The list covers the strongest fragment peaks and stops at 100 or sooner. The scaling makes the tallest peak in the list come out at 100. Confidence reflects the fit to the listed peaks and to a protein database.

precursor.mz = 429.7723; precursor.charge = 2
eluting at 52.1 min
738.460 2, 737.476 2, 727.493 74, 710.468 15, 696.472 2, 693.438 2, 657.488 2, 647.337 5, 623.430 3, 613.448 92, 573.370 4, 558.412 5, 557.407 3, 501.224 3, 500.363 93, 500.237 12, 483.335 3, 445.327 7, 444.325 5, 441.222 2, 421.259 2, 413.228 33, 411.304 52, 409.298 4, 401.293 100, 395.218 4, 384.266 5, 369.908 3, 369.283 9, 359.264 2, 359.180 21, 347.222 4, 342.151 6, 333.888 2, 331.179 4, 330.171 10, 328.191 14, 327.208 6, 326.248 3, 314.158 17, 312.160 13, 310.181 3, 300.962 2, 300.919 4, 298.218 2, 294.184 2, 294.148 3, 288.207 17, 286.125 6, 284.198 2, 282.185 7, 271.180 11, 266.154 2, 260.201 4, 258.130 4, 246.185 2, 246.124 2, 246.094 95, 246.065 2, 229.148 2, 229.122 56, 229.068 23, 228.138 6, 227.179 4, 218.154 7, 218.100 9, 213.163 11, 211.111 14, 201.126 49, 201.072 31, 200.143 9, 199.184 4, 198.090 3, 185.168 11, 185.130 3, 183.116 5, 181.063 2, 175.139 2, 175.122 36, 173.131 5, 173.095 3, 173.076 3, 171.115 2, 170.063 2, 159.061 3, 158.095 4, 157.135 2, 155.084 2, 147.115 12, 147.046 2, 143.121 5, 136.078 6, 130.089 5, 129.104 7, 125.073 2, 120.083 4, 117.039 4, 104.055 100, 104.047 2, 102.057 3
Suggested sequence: MNLVILR, probability 99%
Mods: none; Bonds covered: 6 of 6; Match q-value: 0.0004; Source protein: Phosphoesterase (ysnB, A0A1D2KT03); Species: Brochothrix thermosphacta; Neutral mass: 857.530 Da
Labelled peaks: 175.122 y1, 288.207 y2, 401.293 y3, 500.363 y4, 613.448 y5, 727.493 y6, 246.094 b2, 359.180 b3, 158.095 y1-NH3, 271.180 y2-NH3, 384.266 y3-NH3, 483.335 y4-NH3, 710.468 y6-NH3, 229.068 b2-NH3, 342.151 b3-NH3, 441.222 b4-NH3, 218.100 a2, 421.259 precursor-NH3^2, 185.168 int. LV-CO, 199.184 int. IL-CO, 200.143 int. NL-CO, 213.163 int. LV, 227.179 int. IL, 228.138 int. NL, 326.248 int. LVI, 327.208 int. NLV, 104.055 M immonium

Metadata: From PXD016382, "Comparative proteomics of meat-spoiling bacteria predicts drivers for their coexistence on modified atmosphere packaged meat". The sample: material: bacterial cells; medium: meat simulation medium; time: exponential growth phase. Peptides were generated by digestion with trypsin. Mass spectrometer: Q Exactive HF-X. Fragmentation method: HCD.